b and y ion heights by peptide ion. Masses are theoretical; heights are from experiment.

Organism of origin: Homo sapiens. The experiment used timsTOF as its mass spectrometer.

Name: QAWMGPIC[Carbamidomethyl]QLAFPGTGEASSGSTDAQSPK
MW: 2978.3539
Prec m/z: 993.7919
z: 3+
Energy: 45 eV
mz | Rel. Int. (%) | assignment
331.198 | 55 | y3
386.182 | 54 | b3
417.204 | 85 | y8(2+)
459.256 | 44 | y4
489.230 | 32 | y10(2+)
517.223 | 55 | b4
530.293 | 51 | y5
574.244 | 56 | b5
645.320 | 47 | y6
671.297 | 11 | b6
746.368 | 46 | y7
784.381 | 51 | b7
788.858 | 100 | y17(2+)
833.400 | 34 | y8
862.392 | 75 | y18(2+)
890.421 | 28 | y9
944.412 | 32 | b8
977.453 | 60 | y10
1064.485 | 31 | y11
1072.470 | 42 | b9
1098.497 | 20 | y22(2+)
1135.523 | 19 | y12
1185.554 | 27 | b10
1256.591 | 26 | b11
1264.565 | 28 | y13
1403.660 | 51 | b12
1479.656 | 18 | y16
1576.708 | 22 | y17
1658.782 | 47 | b15

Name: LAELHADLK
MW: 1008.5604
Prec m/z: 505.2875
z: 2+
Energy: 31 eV
mz | Rel. Int. (%) | assignment
260.197 | 32 | y2
314.171 | 21 | b3
375.224 | 31 | y3
427.255 | 16 | b4
446.261 | 64 | y4
564.314 | 53 | b5
583.320 | 79 | y5
635.351 | 14 | b6
696.404 | 60 | y6
750.378 | 100 | b7
825.446 | 69 | y7
863.462 | 32 | b8
896.484 | 51 | y8

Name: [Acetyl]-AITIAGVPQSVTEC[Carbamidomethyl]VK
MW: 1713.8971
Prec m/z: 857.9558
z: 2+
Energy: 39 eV
mz | Rel. Int. (%) | assignment
227.139 | 51 | b2
328.187 | 47 | b3
441.271 | 100 | b4
512.308 | 23 | b5
535.254 | 24 | y4
569.329 | 57 | b6
636.302 | 16 | y5
668.398 | 37 | b7
822.403 | 15 | y7
980.541 | 17 | b10
1047.514 | 66 | y9
1146.582 | 27 | y10
1203.604 | 30 | y11
1274.641 | 31 | y12
1387.725 | 22 | y13
1488.773 | 17 | y14

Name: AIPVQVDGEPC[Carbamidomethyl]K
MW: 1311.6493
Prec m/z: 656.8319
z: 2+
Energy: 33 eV
mz | Rel. Int. (%) | assignment
282.181 | 30 | b3
307.143 | 45 | y2
404.196 | 38 | y3
509.308 | 23 | b5
533.239 | 58 | y4
590.260 | 55 | y5
608.377 | 38 | b6
705.287 | 75 | y6
723.404 | 69 | b7
804.356 | 100 | y7
932.414 | 59 | y8
1031.483 | 81 | y9
1128.535 | 35 | y10

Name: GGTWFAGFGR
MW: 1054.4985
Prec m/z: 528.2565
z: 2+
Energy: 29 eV
mz | Rel. Int. (%) | assignment
232.140 | 15 | y2
379.209 | 30 | y3
402.177 | 17 | b4
436.230 | 57 | y4
507.267 | 35 | y5
549.246 | 14 | b5
620.283 | 16 | b6
654.336 | 100 | y6
824.373 | 20 | b8
840.415 | 48 | y7
941.463 | 20 | y8

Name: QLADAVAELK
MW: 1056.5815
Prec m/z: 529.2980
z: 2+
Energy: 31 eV
mz | Rel. Int. (%) | assignment
242.150 | 25 | b2
313.187 | 25 | b3
389.239 | 14 | y3
428.214 | 21 | b4
460.277 | 9 | y4
559.345 | 16 | y5
598.320 | 20 | b6
630.382 | 31 | y6
669.357 | 15 | b7
745.409 | 19 | y7
816.446 | 100 | y8
929.530 | 19 | y9

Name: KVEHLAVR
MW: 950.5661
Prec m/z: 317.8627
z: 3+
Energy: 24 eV
mz | Rel. Int. (%) | assignment
298.187 | 68 | y5(2+)
345.224 | 47 | y3
357.213 | 65 | b3
412.243 | 100 | y7(2+)
458.309 | 90 | y4
494.272 | 97 | b4
595.367 | 47 | y5
724.410 | 42 | y6

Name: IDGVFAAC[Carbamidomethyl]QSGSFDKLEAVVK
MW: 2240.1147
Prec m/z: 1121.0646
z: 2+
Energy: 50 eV
mz | Rel. Int. (%) | assignment
345.250 | 87 | y3
674.351 | 79 | b7
786.508 | 58 | y7
834.381 | 38 | b8
962.440 | 100 | b9
1048.604 | 37 | y9
1279.689 | 44 | y12
1340.594 | 64 | b13
1567.778 | 56 | y14
1638.816 | 22 | y15

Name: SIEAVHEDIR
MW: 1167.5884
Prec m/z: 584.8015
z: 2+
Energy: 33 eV
mz | Rel. Int. (%) | assignment
201.123 | 7 | b2
288.203 | 41 | y2
330.166 | 21 | b3
401.203 | 14 | b4
403.230 | 16 | y3
500.271 | 14 | b5
532.273 | 28 | y4
637.330 | 8 | b6
669.331 | 100 | y5
766.373 | 4 | b7
768.400 | 21 | y6
839.437 | 23 | y7
881.400 | 38 | b8
968.480 | 61 | y8
994.484 | 2 | b9
1081.564 | 3 | y9

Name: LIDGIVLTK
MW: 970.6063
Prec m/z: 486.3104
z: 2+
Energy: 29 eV
mz | Rel. Int. (%) | assignment
227.175 | 18 | b2
248.160 | 10 | y2
342.202 | 15 | b3
361.245 | 22 | y3
399.224 | 7 | b4
460.313 | 5 | y4
512.308 | 11 | b5
573.397 | 6 | y5
611.376 | 11 | b6
630.419 | 9 | y6
745.445 | 100 | y7
858.529 | 19 | y8

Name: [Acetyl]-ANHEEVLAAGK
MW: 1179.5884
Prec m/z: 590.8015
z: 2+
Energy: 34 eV
mz | Rel. Int. (%) | assignment
275.171 | 83 | y3
346.208 | 100 | y4
459.293 | 65 | y5
494.199 | 34 | b4
558.361 | 58 | y6
623.242 | 53 | b5
687.404 | 35 | y7
722.310 | 55 | b6
816.446 | 48 | y8
835.394 | 55 | b7
906.432 | 56 | b8
953.505 | 34 | y9
977.469 | 33 | b9
1067.548 | 30 | y10

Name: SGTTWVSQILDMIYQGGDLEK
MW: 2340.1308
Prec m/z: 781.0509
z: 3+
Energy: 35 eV
mz | Rel. Int. (%) | assignment
389.239 | 100 | y3
504.266 | 36 | y4
618.309 | 63 | y6
632.304 | 73 | b6
719.336 | 62 | b7
746.368 | 73 | y7
909.431 | 61 | y8
960.479 | 33 | b9
1022.515 | 83 | y9
1319.630 | 47 | b12

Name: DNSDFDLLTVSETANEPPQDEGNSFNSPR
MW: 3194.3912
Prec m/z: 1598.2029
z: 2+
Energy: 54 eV
mz | Rel. Int. (%) | assignment
359.204 | 100 | y3
473.247 | 63 | y4
694.231 | 25 | b6
707.347 | 30 | y6
807.316 | 29 | b7
878.411 | 25 | y8
920.400 | 45 | b8
1021.447 | 26 | b9
1120.516 | 27 | b10
1336.590 | 23 | b12
1444.645 | 31 | y13
1687.731 | 20 | y15

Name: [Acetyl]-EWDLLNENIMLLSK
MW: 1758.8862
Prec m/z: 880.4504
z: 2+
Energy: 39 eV
mz | Rel. Int. (%) | assignment
234.145 | 83 | y2
347.229 | 58 | y3
358.140 | 20 | b2
460.313 | 55 | y4
473.167 | 82 | b3
586.251 | 32 | b4
591.353 | 52 | y5
699.335 | 38 | b5
704.438 | 40 | y6
813.378 | 69 | b6
818.480 | 39 | y7
942.420 | 24 | b7
947.523 | 43 | y8
1056.463 | 24 | b8
1061.566 | 100 | y9
1169.547 | 72 | b9
1174.650 | 43 | y10
1287.734 | 37 | y11
1402.761 | 22 | y12
1413.672 | 22 | b11